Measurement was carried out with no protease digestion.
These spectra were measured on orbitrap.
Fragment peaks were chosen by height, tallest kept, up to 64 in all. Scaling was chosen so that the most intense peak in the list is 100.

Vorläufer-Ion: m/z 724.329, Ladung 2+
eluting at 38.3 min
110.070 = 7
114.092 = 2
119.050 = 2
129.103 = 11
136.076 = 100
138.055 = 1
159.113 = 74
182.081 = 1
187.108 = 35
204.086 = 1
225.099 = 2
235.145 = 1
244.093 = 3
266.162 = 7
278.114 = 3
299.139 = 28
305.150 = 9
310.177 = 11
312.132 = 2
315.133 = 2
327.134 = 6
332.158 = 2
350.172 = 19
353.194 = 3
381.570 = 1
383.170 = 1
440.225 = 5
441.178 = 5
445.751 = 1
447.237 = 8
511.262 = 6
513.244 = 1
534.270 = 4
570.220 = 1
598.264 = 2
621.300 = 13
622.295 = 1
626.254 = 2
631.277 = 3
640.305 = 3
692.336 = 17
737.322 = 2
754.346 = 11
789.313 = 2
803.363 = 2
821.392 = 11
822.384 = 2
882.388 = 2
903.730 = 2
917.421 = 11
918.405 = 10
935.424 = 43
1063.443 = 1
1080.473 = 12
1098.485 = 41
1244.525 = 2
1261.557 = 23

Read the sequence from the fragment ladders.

At charge 2+, a precursor m/z of 724.329 gives a neutral mass of 1446.643 Da.

Reading the y ions from the C-terminus, with water plus a proton (19.018) as the start:
y1 182.081: +163.063 = Y
y2 310.177: +128.096 = K
y3 447.237: +137.060 = H
y4 534.270: +87.033 = S
y5 621.300: +87.030 = S
y6 692.336: +71.036 = A
y7 821.392: +129.056 = E
y8 935.424: +114.032 = N
y9 1098.485: +163.061 = Y
y10 1261.557: +163.072 = Y
Step from the final y ion to the whole peptide (MH+): 186.09 = maybe W, or S + V; order not shown

For the b series, read from the N-terminus and start from a proton (1.007):
b2 187.108: +186.101 = maybe S + V; order not shown
b3 350.172: +163.064 = Y
b4 513.244: +163.072 = Y

These steps get as far as <gap 186.101>YYNEASSHKY, leaving the gaps open.

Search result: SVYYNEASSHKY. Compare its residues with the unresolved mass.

186.101: SV, 186.100 by calculation
The peptide's calculated mass is 1446.642 Da.

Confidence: 0.99
Peak annotations:
m/z 110.070: immonium H
m/z 136.076: immonium Y
m/z 159.113: a2
m/z 182.081: y1
m/z 187.108: b2
m/z 225.099: internal-SH
m/z 244.093: internal-NE
m/z 266.162: internal-HK
m/z 278.114: internal-YN
m/z 299.139: internal-YY-28
m/z 310.177: y2
m/z 312.132: internal-SSH
m/z 315.133: internal-NEA
m/z 327.134: internal-YY
m/z 332.158: b3-18
m/z 350.172: b3
m/z 353.194: internal-SHK
m/z 383.170: internal-ASSH
m/z 440.225: internal-SSHK
m/z 441.178: internal-YYN
m/z 447.237: y3
m/z 513.244: b4
m/z 534.270: y4
m/z 570.220: internal-YYNE
m/z 621.300: y5
m/z 631.277: y10^2
m/z 692.336: y6
m/z 803.363: y7-18
m/z 821.392: y7
m/z 917.421: y8-18
m/z 918.405: y8-17
m/z 935.424: y8
m/z 1080.473: y9-18
m/z 1098.485: y9
m/z 1244.525: y10-17
m/z 1261.557: y10